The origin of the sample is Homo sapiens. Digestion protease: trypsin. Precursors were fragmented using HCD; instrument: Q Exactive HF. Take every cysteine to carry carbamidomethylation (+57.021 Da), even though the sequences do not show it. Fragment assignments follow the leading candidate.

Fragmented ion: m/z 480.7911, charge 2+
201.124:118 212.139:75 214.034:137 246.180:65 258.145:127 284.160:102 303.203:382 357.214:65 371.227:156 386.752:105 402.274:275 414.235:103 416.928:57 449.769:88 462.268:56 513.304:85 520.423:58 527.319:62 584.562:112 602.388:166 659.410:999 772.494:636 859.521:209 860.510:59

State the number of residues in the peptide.
Its length is 9 residues.

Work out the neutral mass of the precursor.
It is 959.568 Da, since (m/z − 1.00728) × 2 gives that value.

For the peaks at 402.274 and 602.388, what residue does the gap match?
Gap 200.114: lysine (K) with lactylation, residue mass 200.116.

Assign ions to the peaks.
201.124 -> int SL, 246.180 -> y(2)+, 258.145 -> int GK(+72.02), 284.160 -> b(3)-H2O+, 303.203 -> y(3)+, 357.214 -> int GK(+72.02)V, 371.227 -> int LGK(+72.02), 386.752 -> y(7)++, 402.274 -> y(4)+, 414.235 -> int GK(+72.02)VG, 602.388 -> y(5)+, 659.410 -> y(6)+, 772.494 -> y(7)+, 859.521 -> y(8)+

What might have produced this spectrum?
TSLGK(+72.02)VGVK
Confidence: 0.90